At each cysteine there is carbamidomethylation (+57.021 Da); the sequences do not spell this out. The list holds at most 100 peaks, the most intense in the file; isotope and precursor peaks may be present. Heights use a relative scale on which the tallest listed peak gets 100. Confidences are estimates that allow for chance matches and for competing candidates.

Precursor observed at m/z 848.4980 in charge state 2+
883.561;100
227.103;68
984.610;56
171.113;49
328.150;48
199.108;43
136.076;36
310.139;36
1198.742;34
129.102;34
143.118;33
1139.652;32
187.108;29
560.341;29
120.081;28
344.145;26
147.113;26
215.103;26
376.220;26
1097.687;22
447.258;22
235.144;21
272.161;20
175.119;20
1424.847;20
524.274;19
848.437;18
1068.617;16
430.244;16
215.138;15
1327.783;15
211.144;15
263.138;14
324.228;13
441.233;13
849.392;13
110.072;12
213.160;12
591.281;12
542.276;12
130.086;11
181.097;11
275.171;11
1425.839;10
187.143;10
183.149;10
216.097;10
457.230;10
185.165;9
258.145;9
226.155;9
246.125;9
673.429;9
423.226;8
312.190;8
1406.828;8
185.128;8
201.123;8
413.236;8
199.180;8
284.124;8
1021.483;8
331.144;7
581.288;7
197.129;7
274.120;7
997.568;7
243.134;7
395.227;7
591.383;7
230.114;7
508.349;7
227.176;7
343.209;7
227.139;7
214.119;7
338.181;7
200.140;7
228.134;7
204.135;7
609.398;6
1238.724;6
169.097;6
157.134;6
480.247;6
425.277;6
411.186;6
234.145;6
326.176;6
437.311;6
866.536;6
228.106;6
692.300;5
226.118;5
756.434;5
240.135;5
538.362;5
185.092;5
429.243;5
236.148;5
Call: GLTPETLTPLILATQK (confident, 99%)
Intensity explained: 46%
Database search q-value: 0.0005
Residues whose order the peaks leave open: G1-L2, P9-L10
What each peak is: y1 at 147.113; y2 at 275.171; y3 at 376.220; y4 at 447.258; y5 at 560.341; y6 at 673.429; y8 at 883.561; y9 at 984.610; y10 at 1097.687; y11 at 1198.742; y12 at 1327.783; y13 at 1424.847; b2 at 171.113; b3 at 272.161; y1-H2O at 129.102; y1-NH3 at 130.086; y2-NH3 at 258.145; y4-H2O at 429.243; y8-NH3 at 866.536; y13-H2O at 1406.828; b5-H2O at 480.247; b6-H2O at 581.288; a2 at 143.118; internal TPE-H2O at 310.139; internal LTP at 312.190; internal PLI at 324.228; internal TPE at 328.150; internal LTPL at 425.277; internal PLIL at 437.311; internal LTPE at 441.233; internal PLILA at 508.349; internal PLILAT at 609.398; y13 isotope at 1425.839

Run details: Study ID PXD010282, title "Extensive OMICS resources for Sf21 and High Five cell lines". The study's record names Spodoptera frugiperda and Trichoplusia ni. Digest: trypsin. Fragments with a clear isotope pattern were recalculated as singly charged ions.